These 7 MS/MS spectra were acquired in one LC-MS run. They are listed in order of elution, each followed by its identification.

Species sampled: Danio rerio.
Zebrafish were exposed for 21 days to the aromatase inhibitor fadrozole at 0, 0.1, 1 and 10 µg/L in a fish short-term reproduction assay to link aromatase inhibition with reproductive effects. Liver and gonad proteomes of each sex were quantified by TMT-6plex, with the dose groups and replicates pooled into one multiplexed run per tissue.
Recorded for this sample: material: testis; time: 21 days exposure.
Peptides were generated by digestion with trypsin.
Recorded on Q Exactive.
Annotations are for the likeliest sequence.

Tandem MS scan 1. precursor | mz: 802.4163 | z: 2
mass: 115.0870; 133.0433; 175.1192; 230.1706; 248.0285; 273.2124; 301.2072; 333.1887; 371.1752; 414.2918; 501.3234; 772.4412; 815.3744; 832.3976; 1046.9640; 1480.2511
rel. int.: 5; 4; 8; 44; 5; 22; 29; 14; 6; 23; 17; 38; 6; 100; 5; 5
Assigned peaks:
175.1192: y1 +R
333.1887: y3 +GT
832.3976: y7
301.2072: b1 +(tmt)-A
414.2918: b2 +I
501.3234: b3 +S
772.4412: b6 +VGD
815.3744: y7-NH3
273.2124: a1
371.1752: int(PLC(cam))
133.0433: immonium C(cam)
230.1706: tag ion
What it could be: {"(tmt)-AISVGDPLC(cam)EGTR": "very high"}
Modifications: a TMT 6/10/11-plex tag on the N-terminus and carbamidomethylation on C9
Bonds covered: 6 of 12
Residues whose order the peaks leave open: V4-D6, P7-E10, G11-T12

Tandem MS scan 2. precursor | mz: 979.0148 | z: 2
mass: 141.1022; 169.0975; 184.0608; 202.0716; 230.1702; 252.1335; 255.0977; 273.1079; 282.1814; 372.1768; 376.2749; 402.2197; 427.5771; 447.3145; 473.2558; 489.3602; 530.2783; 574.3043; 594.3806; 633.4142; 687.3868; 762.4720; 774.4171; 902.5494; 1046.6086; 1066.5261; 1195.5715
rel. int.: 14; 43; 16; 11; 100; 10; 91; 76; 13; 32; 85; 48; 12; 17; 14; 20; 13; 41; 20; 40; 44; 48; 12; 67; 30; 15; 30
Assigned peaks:
376.2749: y1 +K(tmt)
447.3145: y2 +A
594.3806: y3 +F
762.4720: y5 +PA
402.2197: b2 +(tmt)-GD
473.2558: b3 +A
574.3043: b4 +T
687.3868: b5 +L
774.4171: b6 +S
1066.5261: b8 +YE
1195.5715: b9 +E
230.1702: tag ion
What it could be: {"(tmt)-GDATLSYEEPAFAK(tmt)": "very high"}
Modifications: a TMT 6/10/11-plex tag on the N-terminus and a TMT 6/10/11-plex tag on K14
Bonds covered: 10 of 13
Residues whose order the peaks leave open: G1-D2, Y7-E8, P10-A11

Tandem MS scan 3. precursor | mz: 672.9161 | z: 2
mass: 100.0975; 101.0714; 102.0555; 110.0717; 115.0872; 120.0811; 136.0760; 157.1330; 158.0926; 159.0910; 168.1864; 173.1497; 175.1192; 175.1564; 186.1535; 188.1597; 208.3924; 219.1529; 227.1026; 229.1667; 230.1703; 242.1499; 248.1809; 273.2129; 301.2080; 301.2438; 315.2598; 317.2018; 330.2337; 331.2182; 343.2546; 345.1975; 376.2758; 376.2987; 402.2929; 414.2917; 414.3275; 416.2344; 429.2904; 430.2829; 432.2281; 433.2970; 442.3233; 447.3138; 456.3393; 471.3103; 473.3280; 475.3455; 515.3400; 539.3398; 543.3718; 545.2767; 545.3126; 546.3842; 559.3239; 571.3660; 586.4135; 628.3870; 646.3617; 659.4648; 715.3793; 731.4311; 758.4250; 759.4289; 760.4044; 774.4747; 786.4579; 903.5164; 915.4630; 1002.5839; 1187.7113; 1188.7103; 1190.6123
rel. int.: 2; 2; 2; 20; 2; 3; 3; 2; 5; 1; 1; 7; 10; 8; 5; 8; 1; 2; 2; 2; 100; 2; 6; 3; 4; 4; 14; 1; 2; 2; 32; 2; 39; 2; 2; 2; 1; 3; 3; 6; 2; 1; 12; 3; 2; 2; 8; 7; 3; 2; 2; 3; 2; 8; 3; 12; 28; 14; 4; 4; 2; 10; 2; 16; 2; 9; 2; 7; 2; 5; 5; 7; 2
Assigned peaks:
376.2758: y1 +K(tmt)
586.4135: y3 +PL
774.4747: y5 +GM
903.5164: y6 +E
1002.5839: y7 +V
343.2546: b1 +(tmt)-L
442.3233: b2 +V
571.3660: b3 +E
628.3870: b4 +G
759.4289: b5 +M
315.2598: a1
414.3275: a2
543.3718: a3
731.4311: a5
102.0555: immonium E
230.1703: tag ion
What it could be: {"(tmt)-LVEGMPLK(tmt)": "very high"}
Modifications: a TMT 6/10/11-plex tag on the N-terminus and a TMT 6/10/11-plex tag on K8
Bonds covered: 6 of 7
From protein: Delta(14)-sterol reductase LBR (lbr, A0A8M9PP65)
Residues whose order the peaks leave open: P6-L7

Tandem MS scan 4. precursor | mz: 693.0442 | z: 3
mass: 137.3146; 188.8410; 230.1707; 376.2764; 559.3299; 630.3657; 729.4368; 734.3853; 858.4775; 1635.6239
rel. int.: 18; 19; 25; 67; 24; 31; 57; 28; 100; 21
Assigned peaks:
376.2764: y1 +K(tmt)
734.3853: y4 +NED
559.3299: b3 +(tmt)-EIS
630.3657: b4 +A
729.4368: b5 +V
858.4775: b6 +E
230.1707: tag ion
What it could be: {"(tmt)-EISAVELQMINEDK(tmt)": "high"}
Modifications: a TMT 6/10/11-plex tag on the N-terminus and a TMT 6/10/11-plex tag on K14
Bonds covered: 6 of 13
From protein: Coiled-coil domain-containing protein 62 isoform X1 (ccdc62, A0AC58GJC4)
Residues whose order the peaks leave open: E1-S3, L7-I10, N11-D13

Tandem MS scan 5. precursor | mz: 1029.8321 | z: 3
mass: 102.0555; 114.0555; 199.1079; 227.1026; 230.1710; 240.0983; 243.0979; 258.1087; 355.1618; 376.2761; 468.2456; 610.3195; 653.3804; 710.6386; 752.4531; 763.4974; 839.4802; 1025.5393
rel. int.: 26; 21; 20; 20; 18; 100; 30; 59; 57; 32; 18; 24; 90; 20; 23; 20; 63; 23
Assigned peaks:
376.2761: y1 +K(tmt)
653.3804: y3 +NY
752.4531: y4 +V
839.4802: y5 +S
1025.5393: y7 +GE
114.0555: b1 +(ac)-A
243.0979: b2 +E
199.1079: int(PT)
227.1026: int(EP)
240.0983: int(EQ-H2O)
258.1087: int(EQ)
355.1618: int(QEP)
468.2456: int(PEQL)
610.3195: int(PEQLAA)
102.0555: immonium E
230.1710: tag ion
What it could be: {"(ac)-AEQEPTPEQLAAIAAENEQGESVNYK(tmt)": "high"}
Modifications: acetylation on the N-terminus and a TMT 6/10/11-plex tag on K26
Bonds covered: 7 of 25
From protein: Rho GDP-dissociation inhibitor 1 (arhgdia, Q802W6)
Residues whose order the peaks leave open: Q3-Q19, G20-E21, N24-Y25

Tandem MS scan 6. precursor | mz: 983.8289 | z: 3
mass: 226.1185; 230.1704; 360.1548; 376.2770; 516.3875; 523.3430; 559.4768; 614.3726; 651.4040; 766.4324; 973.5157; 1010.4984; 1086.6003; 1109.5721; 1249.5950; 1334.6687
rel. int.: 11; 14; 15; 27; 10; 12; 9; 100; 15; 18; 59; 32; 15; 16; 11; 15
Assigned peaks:
376.2770: y1 +K(tmt)
523.3430: y2 +F
651.4040: y3 +Q
766.4324: y4 +D
1010.4984: y6 +DE
1109.5721: y7 +V
1334.6687: y9 +PQ
614.3726: b4
973.5157: b7 +PFD
1086.6003: b8 +L
226.1185: int(PQ)
360.1548: int(DPF)
230.1704: tag ion
What it could be: {"(tmt)-IVGDPFDLNTEQGPQVDEDQFK(tmt)": "high"}
Modifications: a TMT 6/10/11-plex tag on the N-terminus and a TMT 6/10/11-plex tag on K22
Bonds covered: 10 of 21
From protein: aldehyde dehydrogenase (NAD(+)) (aldh2.1, Q7SXU3)
Residues whose order the peaks leave open: I1-D4, P5-D7, N9-G13, P14-Q15, D17-E18

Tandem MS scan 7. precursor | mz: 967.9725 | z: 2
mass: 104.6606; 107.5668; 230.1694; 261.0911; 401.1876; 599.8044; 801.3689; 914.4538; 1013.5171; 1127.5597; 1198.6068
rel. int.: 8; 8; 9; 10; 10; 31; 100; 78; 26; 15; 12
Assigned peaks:
801.3689: b5
914.4538: b6 +I
1013.5171: b7 +V
1127.5597: b8 +N
1198.6068: b9 +A
261.0911: int(ME)
230.1694: tag ion
What it could be: {"(tmt)-NNNNDIVNAIMELTM": "high"}
Modifications: a TMT 6/10/11-plex tag on the N-terminus
Bonds covered: 5 of 14
From protein: Nascent polypeptide-associated complex subunit alpha (naca, Q8JIU7)
Residues whose order the peaks leave open: N1-D5, I10-M15